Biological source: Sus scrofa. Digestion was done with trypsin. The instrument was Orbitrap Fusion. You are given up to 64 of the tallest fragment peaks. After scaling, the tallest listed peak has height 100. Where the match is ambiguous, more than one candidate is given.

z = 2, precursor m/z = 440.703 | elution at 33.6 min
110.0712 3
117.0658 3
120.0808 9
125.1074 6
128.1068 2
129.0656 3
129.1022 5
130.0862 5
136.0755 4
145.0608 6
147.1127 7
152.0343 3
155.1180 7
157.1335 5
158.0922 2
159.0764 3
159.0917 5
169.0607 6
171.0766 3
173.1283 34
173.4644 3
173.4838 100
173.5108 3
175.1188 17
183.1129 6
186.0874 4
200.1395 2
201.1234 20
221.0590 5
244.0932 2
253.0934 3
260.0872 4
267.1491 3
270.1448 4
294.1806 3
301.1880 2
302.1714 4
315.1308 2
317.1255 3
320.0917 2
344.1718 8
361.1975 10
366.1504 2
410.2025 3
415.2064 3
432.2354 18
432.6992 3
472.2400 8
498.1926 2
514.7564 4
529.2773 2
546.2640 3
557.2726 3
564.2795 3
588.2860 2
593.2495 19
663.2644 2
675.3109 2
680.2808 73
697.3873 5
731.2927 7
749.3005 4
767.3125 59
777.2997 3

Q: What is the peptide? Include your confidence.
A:
  LSSC(cm)AWR, probability 0.99

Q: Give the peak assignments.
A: y5 at 680.2808 | y6 at 767.3125 | a2 at 173.1283 | b2 at 201.1234 | y4 at 593.2495 | y3 at 432.2354 | y1 at 175.1188 | y2 at 361.1975 | y2-NH3 at 344.1718 | b2-H2O at 183.1129 | imm. W at 159.0917 | y6-H2O at 749.3005 | b3-H2O at 270.1448 | y3-NH3 at 415.2064 | y1-NH3 at 158.0922 | SC(cm)A internal at 320.0917